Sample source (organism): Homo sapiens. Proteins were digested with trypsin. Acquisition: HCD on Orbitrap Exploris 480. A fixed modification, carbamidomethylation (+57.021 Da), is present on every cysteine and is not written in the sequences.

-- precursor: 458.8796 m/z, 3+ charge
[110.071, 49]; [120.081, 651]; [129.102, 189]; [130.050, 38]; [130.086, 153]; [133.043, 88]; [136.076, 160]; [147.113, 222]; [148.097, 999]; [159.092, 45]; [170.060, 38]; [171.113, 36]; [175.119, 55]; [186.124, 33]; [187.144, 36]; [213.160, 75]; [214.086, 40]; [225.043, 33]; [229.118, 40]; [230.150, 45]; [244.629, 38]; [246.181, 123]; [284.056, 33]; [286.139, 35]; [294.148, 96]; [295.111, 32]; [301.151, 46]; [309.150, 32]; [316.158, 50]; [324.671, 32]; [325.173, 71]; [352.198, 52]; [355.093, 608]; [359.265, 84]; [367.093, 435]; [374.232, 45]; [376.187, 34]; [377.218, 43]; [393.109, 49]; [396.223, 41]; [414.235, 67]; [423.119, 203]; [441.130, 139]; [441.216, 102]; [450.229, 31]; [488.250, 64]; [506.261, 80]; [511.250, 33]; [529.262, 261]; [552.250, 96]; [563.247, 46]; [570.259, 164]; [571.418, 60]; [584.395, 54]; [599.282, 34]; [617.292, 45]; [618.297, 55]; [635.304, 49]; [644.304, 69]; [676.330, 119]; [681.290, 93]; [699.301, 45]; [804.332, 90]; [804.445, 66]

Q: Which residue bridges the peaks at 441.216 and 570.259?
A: gap=129.043; residue=glutamate (E); residue mass=129.043

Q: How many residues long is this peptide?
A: It contains 11 residues.

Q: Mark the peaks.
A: 147.113 [y1+]; 294.148 [y2+]; 441.216 [y3+]; 570.259 [y4+]; 699.301 [y5+]; 301.151 [b3+]; 414.235 [b4+]; 529.262 [b5+]; 676.330 [b6+]; 129.102 [y1-H2O+]; 130.086 [y1-NH3+]; 230.150 [y2-CH4SO+]; 377.218 [y3-CH4SO+]; 506.261 [y4-CH4SO+]; 552.250 [y4-H2O+]; 635.304 [y5-CH4SO+]; 681.290 [y5-H2O+]; 396.223 [b4-H2O+]; 511.250 [b5-H2O+]; 376.187 [internal LDF]; 120.081 [imm(F)]

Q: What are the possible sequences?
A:
#1 DGKLDFEEFM(ox)K [99%]
Apparently also in the isolation window: TLHYECIVLVK, charge 3, m/z 458.92; its peaks: 246.181 [y2+]; 352.198 [b3+]; 359.265 [y3+]; 571.418 [y5+]; 644.304 [b5+]; 804.332 [b6+]